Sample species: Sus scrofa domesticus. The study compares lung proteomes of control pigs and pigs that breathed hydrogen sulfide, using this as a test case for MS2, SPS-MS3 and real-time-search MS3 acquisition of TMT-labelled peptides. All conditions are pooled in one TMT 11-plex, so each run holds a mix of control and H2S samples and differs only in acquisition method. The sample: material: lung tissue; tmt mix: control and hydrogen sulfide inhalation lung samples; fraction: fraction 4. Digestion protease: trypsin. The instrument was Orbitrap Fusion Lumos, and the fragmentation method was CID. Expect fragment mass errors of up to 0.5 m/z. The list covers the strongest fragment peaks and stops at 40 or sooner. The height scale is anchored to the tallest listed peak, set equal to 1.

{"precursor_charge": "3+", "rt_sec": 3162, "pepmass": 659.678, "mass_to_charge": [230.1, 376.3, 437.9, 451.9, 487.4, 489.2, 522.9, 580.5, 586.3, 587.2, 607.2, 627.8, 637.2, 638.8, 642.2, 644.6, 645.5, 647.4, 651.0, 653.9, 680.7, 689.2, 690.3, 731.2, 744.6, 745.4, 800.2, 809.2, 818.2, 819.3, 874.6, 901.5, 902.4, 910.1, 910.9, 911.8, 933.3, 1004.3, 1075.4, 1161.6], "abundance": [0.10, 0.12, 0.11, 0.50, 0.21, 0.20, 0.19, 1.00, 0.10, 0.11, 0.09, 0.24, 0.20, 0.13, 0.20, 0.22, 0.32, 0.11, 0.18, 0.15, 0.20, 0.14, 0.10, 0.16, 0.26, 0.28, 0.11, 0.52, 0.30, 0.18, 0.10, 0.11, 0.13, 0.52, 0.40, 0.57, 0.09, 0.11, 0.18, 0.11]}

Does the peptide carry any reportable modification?
Yes, report a TMT 6/10/11-plex tag on the N-terminus and a TMT 6/10/11-plex tag on K1.

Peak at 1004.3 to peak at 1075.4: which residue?
The match is alanine (A): gap 71.1, residue mass 71.0.

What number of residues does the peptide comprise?
12 residues long.

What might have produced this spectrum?
[+229.1629]-K[+229.1629]WEAADEAEQWR
Probability: 99%

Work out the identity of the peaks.
451.9 (b3++), 487.4 (b4++), 489.2 (y3+), 522.9 (b5++), 580.5 (b6++), 587.2 (b1+), 653.9 (parent-H2O+++), 680.7 (b8++), 689.2 (y5+), 744.6 (b9++), 745.4 (a2+), 809.2 (b10++), 818.2 (y6+), 819.3 (y6+ M+1), 902.4 (b3+), 933.3 (y7+), 1004.3 (y8+), 1075.4 (y9+)

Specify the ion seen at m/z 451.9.
m/z 451.9 represents b3++, namely the first 3 residues (KWE), charge 2+.

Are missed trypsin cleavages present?
The enzyme failed to cut after K1, giving a count of 1.